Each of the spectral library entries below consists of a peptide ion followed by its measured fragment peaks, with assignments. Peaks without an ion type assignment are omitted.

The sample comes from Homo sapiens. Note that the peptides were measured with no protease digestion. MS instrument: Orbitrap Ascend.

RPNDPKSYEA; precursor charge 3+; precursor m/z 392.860
136.076,59 imm Y; 201.087,11 y2-H2O; 254.161,7 b2; 313.188,3 internal PKS;
327.130,3 internal PND; 368.204,4 b3; 398.208,4 b7++; 424.185,4 internal PNDP;
466.203,7 b4-NH3; 470.735,4 b8-H2O++; 476.251,4 internal PKSY; 483.231,100 b4;
580.283,8 b5; 708.379,14 b6; 777.403,11 b7-H2O
Confidence: 0.99

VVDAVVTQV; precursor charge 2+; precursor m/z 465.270
118.086,8 y1; 159.077,5 internal DA-CO; 171.149,56 a2; 183.113,17 internal VT-H2O;
187.072,8 internal DA; 199.144,20 b2; 201.123,5 internal VT; 215.103,4 internal VD;
228.134,29 y2-H2O; 229.118,27 y2-NH3; 246.145,12 y2; 270.182,4 internal AVV;
286.140,52 internal VDA; 314.172,21 b3; 329.182,6 y3-H2O; 330.166,13 y3-NH3;
347.193,18 y3; 357.214,11 a4; 367.197,4 b4-H2O; 385.208,100 b4;
428.251,6 y4-H2O; 446.262,4 y4; 456.284,13 a5; 484.277,71 b5;
583.347,15 b6; 666.384,22 b7-H2O
Confidence: 0.99

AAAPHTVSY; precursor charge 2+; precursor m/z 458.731
110.072,19 imm H; 115.087,73 a2; 136.076,77 imm Y; 143.082,35 b2;
182.081,82 y1; 269.114,65 y2; 306.156,14 internal APH; 435.234,19 internal PHTV;
522.268,15 internal PHTVS; 588.280,22 y5-H2O; 606.289,53 y5; 630.339,30 b7-H2O;
648.349,23 b7; 685.334,19 y6-H2O; 703.342,100 y6; 717.369,25 b8-H2O;
735.380,34 b8; 756.367,18 y7-H2O; 774.379,70 y7
Confidence: 0.99

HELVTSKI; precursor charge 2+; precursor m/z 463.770
110.071,25 imm H; 132.102,2 y1; 198.124,5 internal SK-H2O; 216.134,19 internal SK;
239.114,9 a2; 243.170,2 y2-NH3; 249.098,8 b2-H2O; 260.197,9 y2;
267.109,32 b2; 299.172,1 internal TSK-H2O; 317.182,5 internal TSK; 347.229,5 y3;
362.183,12 b3-H2O; 380.189,12 b3; 401.239,1 internal LVTS; 448.277,6 y4;
451.268,5 a4; 479.262,21 b4; 529.335,2 y5-H2O; 547.346,6 y5;
552.315,2 a5; 562.299,15 b5-H2O; 580.310,12 b5; 639.345,3 a6;
642.419,2 y6-H2O; 649.331,18 b6-H2O; 660.430,13 y6; 667.342,18 b6;
771.464,2 y7-H2O; 777.426,2 b7-H2O; 789.473,15 y7; 795.436,12 b7;
926.531,100 precursor
Confidence: 0.99